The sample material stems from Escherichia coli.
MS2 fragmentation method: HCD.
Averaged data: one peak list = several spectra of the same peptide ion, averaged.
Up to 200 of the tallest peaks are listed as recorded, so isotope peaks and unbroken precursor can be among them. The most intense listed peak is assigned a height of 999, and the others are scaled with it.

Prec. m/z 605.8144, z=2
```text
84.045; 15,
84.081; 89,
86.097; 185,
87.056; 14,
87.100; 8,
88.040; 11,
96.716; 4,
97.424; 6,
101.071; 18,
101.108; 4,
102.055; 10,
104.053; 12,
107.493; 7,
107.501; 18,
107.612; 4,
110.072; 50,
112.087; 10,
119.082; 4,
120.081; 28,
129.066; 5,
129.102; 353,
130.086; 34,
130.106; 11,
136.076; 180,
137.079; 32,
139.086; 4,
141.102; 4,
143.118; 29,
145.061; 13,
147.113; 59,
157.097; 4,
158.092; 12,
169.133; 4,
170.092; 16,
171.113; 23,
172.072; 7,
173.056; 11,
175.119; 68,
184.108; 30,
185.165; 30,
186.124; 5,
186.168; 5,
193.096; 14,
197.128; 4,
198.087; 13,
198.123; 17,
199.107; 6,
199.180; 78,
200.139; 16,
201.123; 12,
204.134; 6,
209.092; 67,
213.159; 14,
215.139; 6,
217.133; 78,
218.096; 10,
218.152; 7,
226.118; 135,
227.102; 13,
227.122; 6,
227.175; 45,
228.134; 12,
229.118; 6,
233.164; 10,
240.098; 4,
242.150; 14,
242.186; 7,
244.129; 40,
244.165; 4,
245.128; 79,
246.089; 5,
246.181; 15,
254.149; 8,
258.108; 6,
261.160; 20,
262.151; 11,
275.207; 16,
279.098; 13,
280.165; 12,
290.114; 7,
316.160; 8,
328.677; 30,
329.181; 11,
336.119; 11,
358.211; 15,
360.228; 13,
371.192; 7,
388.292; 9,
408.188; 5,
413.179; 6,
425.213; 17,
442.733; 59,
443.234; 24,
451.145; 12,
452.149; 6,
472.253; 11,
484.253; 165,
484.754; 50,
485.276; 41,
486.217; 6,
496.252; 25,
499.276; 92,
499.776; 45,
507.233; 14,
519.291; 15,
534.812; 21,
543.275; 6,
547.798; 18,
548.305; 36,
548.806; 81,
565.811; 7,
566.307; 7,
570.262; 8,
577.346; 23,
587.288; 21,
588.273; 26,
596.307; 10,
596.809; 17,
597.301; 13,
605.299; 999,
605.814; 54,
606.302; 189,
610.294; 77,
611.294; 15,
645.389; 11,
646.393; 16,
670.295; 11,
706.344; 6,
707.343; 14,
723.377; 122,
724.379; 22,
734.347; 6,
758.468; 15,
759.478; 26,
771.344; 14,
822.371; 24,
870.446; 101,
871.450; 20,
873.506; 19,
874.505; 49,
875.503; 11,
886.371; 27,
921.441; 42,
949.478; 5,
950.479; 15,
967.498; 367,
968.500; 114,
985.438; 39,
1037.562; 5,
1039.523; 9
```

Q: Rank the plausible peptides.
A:
#1 DKPFLNAYSR, 99%

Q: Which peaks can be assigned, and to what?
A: y(8) at 967.498, imm L/I at 86.097, imm Y at 136.076, y(8)^2 at 484.253, b(2)-H2O at 226.118, y(6) at 723.377, y(8)+i at 968.500, y(7) at 870.446, imm K-NH3 at 84.081, int PF at 245.128, int PF-CO at 217.133, y(5) at 610.294, y(1) at 175.119, precursor^2 at 605.814, y(8)^2+i at 484.754, b(2) at 244.129, y(9)^2 at 548.305, imm Y+i at 137.079, imm F at 120.081, y(4) at 496.252, y(6)+i at 724.379, y(7)+i at 871.450, int FL at 261.160, precursor-H2O^2 at 596.809, y(3) at 425.213, int LN-CO at 200.139, y(5)+i at 611.294, int PFL at 358.211, y(8)-NH3 at 950.479, imm N at 87.056, precursor-NH3^2 at 597.301, b(2)-NH3 at 227.102, int LN at 228.134, y(1)-NH3 at 158.092, y(2) at 262.151, a(1) at 88.040, int PFLN at 472.253, imm R-NH3 at 112.087, int FL-CO at 233.164, imm L/I+i at 87.100, b(2)-H2O+i at 227.122, y(3)-NH3 at 408.188, b(8) at 949.478, imm K at 101.108